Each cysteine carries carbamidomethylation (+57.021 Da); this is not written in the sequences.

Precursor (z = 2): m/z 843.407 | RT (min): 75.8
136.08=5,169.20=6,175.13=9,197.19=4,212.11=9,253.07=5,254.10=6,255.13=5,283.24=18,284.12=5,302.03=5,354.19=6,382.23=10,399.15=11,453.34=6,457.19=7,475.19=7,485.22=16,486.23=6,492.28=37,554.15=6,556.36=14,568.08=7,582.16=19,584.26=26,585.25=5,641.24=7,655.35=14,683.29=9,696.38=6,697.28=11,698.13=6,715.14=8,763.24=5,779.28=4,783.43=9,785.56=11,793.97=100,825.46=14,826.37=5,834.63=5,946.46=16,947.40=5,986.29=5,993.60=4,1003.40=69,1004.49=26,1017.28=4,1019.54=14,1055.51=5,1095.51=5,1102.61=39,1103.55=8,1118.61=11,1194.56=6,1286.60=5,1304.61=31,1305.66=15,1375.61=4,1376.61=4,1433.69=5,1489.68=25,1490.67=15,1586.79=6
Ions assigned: 175.13 -> y1; 492.28 -> y4; 655.35 -> y5; 783.43 -> y6; 946.46 -> y7; 1003.40 -> y8; 1102.61 -> y9; 1304.61 -> y10; 1375.61 -> y11; 1489.68 -> y13; 1586.79 -> y14; 793.97 -> y14^2+; 197.19 -> b2; 254.10 -> b3; 382.23 -> b5; 584.26 -> b6; 683.29 -> b7; 1194.56 -> b11; 475.19 -> y4-NH3; 1286.60 -> y10-H2O; 169.20 -> a2; 283.24 -> a4; 354.19 -> a5; 556.36 -> a6; 834.63 -> parent-H2O^2+; 136.08 -> imm Y; 585.25 -> b6 iso1; 947.40 -> y7 iso1; 1004.49 -> y8 iso1; 1103.55 -> y9 iso1; 1305.66 -> y10 iso1; 1376.61 -> y11 iso1; 1490.67 -> y13 iso1
Match: VPGGAW(ox)VGYQYPGYR
Reliability: 75%
Close rivals: something unlisted, 25%
Observed mass: 1684.799 Da

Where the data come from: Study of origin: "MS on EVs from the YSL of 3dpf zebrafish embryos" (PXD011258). The sample was prepared from Danio rerio. Sample details: material: extracellular vesicles. Protease used: trypsin. The peptide ions were fragmented by HCD; the mass spectrometer was LTQ Orbitrap. Fragment m/z values are accurate only to about 0.5.